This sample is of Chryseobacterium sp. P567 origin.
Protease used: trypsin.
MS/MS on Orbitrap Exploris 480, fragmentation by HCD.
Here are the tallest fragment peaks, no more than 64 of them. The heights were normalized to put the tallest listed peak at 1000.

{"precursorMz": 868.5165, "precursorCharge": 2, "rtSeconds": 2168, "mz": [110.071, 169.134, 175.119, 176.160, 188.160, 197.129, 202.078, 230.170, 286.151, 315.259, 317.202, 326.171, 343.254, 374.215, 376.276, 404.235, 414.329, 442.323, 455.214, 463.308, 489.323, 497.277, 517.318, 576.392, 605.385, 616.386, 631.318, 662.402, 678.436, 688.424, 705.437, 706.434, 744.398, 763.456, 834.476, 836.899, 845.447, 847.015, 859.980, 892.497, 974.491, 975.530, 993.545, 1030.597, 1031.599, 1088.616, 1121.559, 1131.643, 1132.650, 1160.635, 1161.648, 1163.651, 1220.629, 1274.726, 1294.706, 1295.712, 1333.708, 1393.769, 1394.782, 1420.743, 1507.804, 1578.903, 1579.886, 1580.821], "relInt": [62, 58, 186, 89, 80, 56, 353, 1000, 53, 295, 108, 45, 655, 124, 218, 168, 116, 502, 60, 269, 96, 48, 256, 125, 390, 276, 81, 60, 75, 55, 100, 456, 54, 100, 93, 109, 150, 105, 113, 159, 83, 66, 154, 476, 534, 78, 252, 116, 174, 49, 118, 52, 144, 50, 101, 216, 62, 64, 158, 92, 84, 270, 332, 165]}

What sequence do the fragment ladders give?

The precursor has m/z 868.5165 and charge 2+, which gives a neutral mass of 1735.018 Da.

y ladder, starting at 19.018 for water plus a proton, read from the C-terminus:
y1 376.276: +357.258 = K(+229.16)
y2 463.308: +87.032 = S
y3 576.392: +113.084 = L/I
y4 705.437: +129.045 = E
y5 834.476: +129.039 = E
y7 1030.597: +196.121 = a mass that would fit P + V
y8 1131.643: +101.046 = T
y9 1294.706: +163.063 = Y
y10 1393.769: +99.063 = V
MH+ minus the last y ion: 342.26 = L/I with the terminal +229.16

b ions read from the N-terminal end; the starting point is a proton (1.007):
b1 343.254: +342.247 = L/I with the terminal +229.16
b2 442.323: +99.069 = V
b3 605.385: +163.062 = Y
b4 706.434: +101.049 = T
b 1031.599: +325.165 = an unassigned stretch
b 1160.635: +129.036 = E
Going from the last b ion to the whole peptide (MH+ minus water): 557.38 = an unassigned stretch

Result: [+229.1629]-LVYT<gap 196.121>EELSK[+229.1629], incomplete where a mass is shown. Mass does not tell L from I, so L stands for either.

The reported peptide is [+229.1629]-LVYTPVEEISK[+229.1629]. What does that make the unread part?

The gap of 196.121 is PV, calculated 196.121.
Total: 1735.017 Da calculated, 1735.018 Da from the precursor.

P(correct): 0.99
Assigned peaks:
230.170 cleaved tag
343.254 b1
1031.599 b7
442.323 b2
1030.597 y7
706.434 b4
605.385 b3
315.259 a1
463.308 y2
376.276 y1
1132.650 a8
576.392 y3
414.329 a2
1131.643 y8
1294.706 y9
705.437 y4
834.476 y5
678.436 a4
1393.769 y10
455.214 int(PVEE)
169.134 int(PV-CO)
197.129 int(PV)
688.424 b4-H2O
1160.635 b8
326.171 int(PVE)